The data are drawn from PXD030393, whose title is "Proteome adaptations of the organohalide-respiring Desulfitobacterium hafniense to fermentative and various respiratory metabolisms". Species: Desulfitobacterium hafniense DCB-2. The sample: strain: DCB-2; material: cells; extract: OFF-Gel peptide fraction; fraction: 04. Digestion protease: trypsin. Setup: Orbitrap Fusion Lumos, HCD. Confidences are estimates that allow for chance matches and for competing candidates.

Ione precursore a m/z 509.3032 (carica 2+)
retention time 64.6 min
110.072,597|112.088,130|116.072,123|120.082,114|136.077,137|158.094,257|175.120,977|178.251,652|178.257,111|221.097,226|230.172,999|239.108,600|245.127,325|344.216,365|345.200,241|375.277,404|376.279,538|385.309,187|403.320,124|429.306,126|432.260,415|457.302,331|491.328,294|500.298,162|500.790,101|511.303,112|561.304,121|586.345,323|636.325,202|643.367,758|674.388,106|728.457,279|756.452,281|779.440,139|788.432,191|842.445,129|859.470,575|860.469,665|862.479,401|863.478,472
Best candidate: [TMT6plex]-NLEGLSR
Posterior probability: 99%
Precursor mass error: +9.9 ppm
Bond coverage: 6 of 6
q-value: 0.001
Peaks accounted for: {"R-NH3 immonium": 112.09, "y1-NH3": 158.09, "y1": 175.12, "intact tag": 230.17, "y2-NH3": 245.13, "b1": 344.22, "a2": 429.31, "y4": 432.26, "b2": 457.30, "prec-H2O++": 500.30, "prec-NH3++": 500.79, "y5": 561.30, "b3": 586.35, "b4": 643.37, "y6": 674.39, "a5": 728.46, "b5": 756.45}